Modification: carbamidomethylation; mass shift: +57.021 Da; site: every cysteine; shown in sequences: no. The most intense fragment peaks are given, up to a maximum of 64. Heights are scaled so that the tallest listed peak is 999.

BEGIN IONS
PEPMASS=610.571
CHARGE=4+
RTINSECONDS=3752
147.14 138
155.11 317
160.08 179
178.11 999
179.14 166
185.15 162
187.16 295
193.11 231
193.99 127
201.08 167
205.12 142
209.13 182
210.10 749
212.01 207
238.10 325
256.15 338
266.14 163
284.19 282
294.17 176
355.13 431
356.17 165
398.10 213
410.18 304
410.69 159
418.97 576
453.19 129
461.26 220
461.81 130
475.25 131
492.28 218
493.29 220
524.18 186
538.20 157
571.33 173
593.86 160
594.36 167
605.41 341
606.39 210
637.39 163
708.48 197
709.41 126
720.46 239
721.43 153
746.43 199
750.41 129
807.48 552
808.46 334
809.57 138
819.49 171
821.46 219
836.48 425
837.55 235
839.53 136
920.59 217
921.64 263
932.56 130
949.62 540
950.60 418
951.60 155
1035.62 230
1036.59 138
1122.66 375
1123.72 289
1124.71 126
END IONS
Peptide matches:
1) KAVGHLDDLPGTLSDLSDLHAHK, probability 0.99
Mods: none
Molecular formula: C106H171N31O35
Monoisotopic mass: 2438.2554 Da
Backbone bonds with an ion: 13 of 22
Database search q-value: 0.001
Observed mass: 2438.255 Da
Order not fixed by the main ion series: K1-H5, L6-D8, P10-L13
Matched peaks:
147.14,y_1+
284.19,y_2+
355.13,y_3+
492.28,y_4+
605.41,y_5+
720.46,y_6+
807.48,y_7+
920.59,y_8+
1035.62,y_9+
1122.66,y_10+
493.29,b_5+
836.48,b_8+
418.97,b_8++
949.62,b_9+
819.49,b_8-NH3+
932.56,b_9-NH3+
593.86,b_12-H2O++
808.46,y_7+ isotope
837.55,b_8+ isotope
950.60,b_9+ isotope
1036.59,y_9+ isotope
1123.72,y_10+ isotope

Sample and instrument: Protein digestion was performed with trypsin. Method used for fragmentation: HCD. Fragment tolerance: 0.5 m/z.